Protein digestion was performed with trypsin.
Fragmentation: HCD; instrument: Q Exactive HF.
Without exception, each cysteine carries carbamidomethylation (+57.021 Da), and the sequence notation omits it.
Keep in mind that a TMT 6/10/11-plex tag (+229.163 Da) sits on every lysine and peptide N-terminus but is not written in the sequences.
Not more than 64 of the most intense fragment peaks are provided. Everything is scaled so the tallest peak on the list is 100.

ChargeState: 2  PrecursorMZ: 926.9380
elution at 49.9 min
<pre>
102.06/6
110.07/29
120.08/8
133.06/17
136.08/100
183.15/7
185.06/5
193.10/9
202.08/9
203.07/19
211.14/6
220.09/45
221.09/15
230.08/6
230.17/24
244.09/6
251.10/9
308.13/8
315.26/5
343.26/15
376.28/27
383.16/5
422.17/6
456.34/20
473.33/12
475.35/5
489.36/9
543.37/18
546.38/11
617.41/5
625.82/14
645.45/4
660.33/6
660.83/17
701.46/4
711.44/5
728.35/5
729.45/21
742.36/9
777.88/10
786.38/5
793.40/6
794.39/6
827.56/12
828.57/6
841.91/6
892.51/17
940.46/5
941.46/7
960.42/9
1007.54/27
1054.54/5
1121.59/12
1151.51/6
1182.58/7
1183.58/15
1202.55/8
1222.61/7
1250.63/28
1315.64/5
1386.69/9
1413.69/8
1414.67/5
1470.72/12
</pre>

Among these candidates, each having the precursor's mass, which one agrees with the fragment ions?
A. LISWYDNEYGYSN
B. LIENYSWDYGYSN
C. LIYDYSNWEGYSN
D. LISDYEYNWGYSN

It's A: LISWYDNEYGYSN.

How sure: 0.99
Fragment matches: 102.06 E immonium, 133.06 y1, 136.08 Y immonium, 193.10 YG-CO internal, 202.08 y2-H2O, 203.07 y2-NH3, 220.09 y2, 221.09 YG internal, 230.08 DN internal, 230.17 whole tag, 244.09 NE internal, 251.10 YS internal, 308.13 GYS internal, 315.26 a1, 343.26 b1, 383.16 y3, 422.17 y4-H2O, 456.34 b2, 543.37 b3, 701.46 a4, 711.44 b4-H2O, 729.45 b4, 892.51 b5, 1007.54 b6, 1121.59 b7, 1250.63 b8, 1413.69 b9, 1470.72 b10